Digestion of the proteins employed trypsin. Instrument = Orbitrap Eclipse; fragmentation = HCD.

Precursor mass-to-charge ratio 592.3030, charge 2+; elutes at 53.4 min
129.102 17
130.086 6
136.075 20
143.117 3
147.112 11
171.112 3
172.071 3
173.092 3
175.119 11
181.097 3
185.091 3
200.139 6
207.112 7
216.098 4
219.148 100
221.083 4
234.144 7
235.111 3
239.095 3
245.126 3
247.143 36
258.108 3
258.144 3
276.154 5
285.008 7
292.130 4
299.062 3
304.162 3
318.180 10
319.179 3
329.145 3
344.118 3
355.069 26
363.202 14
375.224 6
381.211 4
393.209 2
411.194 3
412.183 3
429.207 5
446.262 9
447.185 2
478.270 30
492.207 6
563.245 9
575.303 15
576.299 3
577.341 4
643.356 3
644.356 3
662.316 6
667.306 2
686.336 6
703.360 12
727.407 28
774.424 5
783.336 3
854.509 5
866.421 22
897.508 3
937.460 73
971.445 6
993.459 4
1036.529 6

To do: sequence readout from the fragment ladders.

The precursor at m/z 592.3030 with charge 2+ has a neutral mass of 1182.591 Da.

Starting from water plus a proton (19.018), the y series reads from the C-terminus:
y1 147.112: +128.094 = K
y2 276.154: +129.042 = E
y3 375.224: +99.070 = V
y4 446.262: +71.038 = A
y5 575.303: +129.041 = E
y6 703.360: +128.057 = Q
y7 866.421: +163.061 = Y
y8 937.460: +71.039 = A
y9 1036.529: +99.069 = V
The gap from the last y ion to the whole peptide (MH+) is 147.07, which corresponds to F

Reading the b ions from the N-terminus, with a proton (1.007) as the start:
b2 247.143: +246.136 = a gap (could be F + V, in either order)
b3 318.180: +71.037 = A

For the matched peptide, FVAYQEAVEK, the calculated mass is 1182.592 Da.

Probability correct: 0.99
Peak annotations: a2 219.15; y8 937.46; b2 247.14; y7 866.42; Imm-Y 136.08; y1-H2O 129.10; y5 575.30; y6 703.36; y1 147.11; b3 318.18; y4 446.26; y1-NH3 130.09; internal AYQE 492.21; y3 375.22; y9 1036.53; y6-NH3 686.34; y2 276.15; internal YQ 292.13; y2-H2O 258.14; internal QEA 329.15; internal QE 258.11; internal VA 171.11; internal VA-CO 143.12